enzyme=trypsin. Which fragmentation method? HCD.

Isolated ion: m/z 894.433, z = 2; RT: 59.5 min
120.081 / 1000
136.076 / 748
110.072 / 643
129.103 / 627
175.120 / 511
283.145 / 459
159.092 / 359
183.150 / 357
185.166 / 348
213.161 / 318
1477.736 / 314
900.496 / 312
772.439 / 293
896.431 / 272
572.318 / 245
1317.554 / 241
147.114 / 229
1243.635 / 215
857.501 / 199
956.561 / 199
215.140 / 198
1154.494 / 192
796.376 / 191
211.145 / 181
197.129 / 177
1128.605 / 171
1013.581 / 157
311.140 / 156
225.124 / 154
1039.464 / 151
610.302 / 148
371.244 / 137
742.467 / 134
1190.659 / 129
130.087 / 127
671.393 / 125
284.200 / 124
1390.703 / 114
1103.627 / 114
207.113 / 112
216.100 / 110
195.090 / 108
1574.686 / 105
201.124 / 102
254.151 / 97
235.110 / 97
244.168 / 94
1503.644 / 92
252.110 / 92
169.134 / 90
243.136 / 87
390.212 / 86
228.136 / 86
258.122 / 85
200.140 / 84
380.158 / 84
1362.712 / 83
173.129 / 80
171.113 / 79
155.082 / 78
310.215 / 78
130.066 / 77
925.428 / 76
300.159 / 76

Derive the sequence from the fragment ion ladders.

Neutral precursor mass: 1786.851 Da, from m/z 894.433 at charge 2+.

For the y series, read from the C-terminus and start from water plus a proton (19.018):
y1 175.120: +156.102 = R
y3 371.244: +196.124 = possibly P + V (order not shown)
y5 572.318: +201.074 = possibly N + S (order not shown)
y6 671.393: +99.075 = V
y7 772.439: +101.046 = T
y8 900.496: +128.057 = Q
y9 1013.581: +113.085 = L/I
y10 1128.605: +115.024 = D
y11 1243.635: +115.030 = D
y12 1390.703: +147.068 = F
y13 1477.736: +87.033 = S
From the last y ion to the whole peptide (MH+): 310.12 = possibly F + Y (order not shown)

These steps get as far as [310.12 Da]SFDDLQTV[201.074 Da][196.124 Da]R, leaving the gaps open. Leu and Ile weigh the same, so both are written L.

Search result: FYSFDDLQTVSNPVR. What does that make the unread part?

The gap of 310.12 is FY, calculated 310.132.
The gap of 201.074 is SN, calculated 201.075.
The gap of 196.124 is PV, calculated 196.121.
The peptide's calculated mass is 1786.853 Da.

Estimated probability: 99%
Fragment ions:
120.08	imm F
136.08	imm Y
175.12	y_1
283.15	a_2
311.14	b_2
371.24	y_3
380.16	b_3-H2O
572.32	y_5
671.39	y_6
772.44	y_7
900.50	y_8
1013.58	y_9
1128.61	y_10
1243.64	y_11
1390.70	y_12
1477.74	y_13